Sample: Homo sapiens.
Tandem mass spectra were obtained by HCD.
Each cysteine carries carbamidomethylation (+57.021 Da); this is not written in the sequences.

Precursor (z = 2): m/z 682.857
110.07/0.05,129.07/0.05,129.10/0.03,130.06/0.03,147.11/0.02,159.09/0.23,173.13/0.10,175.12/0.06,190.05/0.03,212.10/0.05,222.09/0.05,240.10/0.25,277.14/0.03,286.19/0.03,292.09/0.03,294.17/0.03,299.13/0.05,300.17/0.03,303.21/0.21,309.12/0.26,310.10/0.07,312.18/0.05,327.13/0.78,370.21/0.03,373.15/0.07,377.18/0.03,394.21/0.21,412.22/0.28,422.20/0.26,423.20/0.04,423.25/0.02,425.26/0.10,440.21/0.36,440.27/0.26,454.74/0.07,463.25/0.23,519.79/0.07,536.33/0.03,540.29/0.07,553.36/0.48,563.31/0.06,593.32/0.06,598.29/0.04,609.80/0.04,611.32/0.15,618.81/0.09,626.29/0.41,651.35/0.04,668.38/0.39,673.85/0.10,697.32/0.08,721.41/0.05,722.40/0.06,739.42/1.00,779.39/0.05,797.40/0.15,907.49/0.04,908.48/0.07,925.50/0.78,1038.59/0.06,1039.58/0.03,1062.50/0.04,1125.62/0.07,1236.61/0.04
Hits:
* [Gln->pyro-Glu]-QQSLWADIHRK - near certain, 99%
PTMs: cyclisation to pyroglutamate on the N-terminus
Share of listed intensity explained: 84%
Bonds covered: 9 of 10
Observed mass: 1363.699 Da
Matched peaks: 147.11: y1, 303.21: y2, 440.27: y3, 553.36: y4, 668.38: y5, 739.42: y6, 370.21: y6^2, 925.50: y7, 463.25: y7^2, 1038.59: y8, 519.79: y8^2, 1125.62: y9, 563.31: y9^2, 240.10: b2, 327.13: b3, 440.21: b4, 626.29: b5, 697.32: b6, 1062.50: b9, 609.80: b10^2, 129.10: y1-18, 286.19: y2-17, 423.25: y3-17, 536.33: y4-17, 651.35: y5-17, 721.41: y6-18, 722.40: y6-17, 907.49: y7-18, 908.48: y7-17, 454.74: y7-17^2, 222.09: b2-18, 309.12: b3-18, 422.20: b4-18, 212.10: a2, 299.13: a3, 412.22: a4, 598.29: a5, 673.85: precursor-18^2, 294.17: int(HR), 300.17: int(LW), 373.15: int(WAD), 110.07: imm(H), 159.09: imm(W)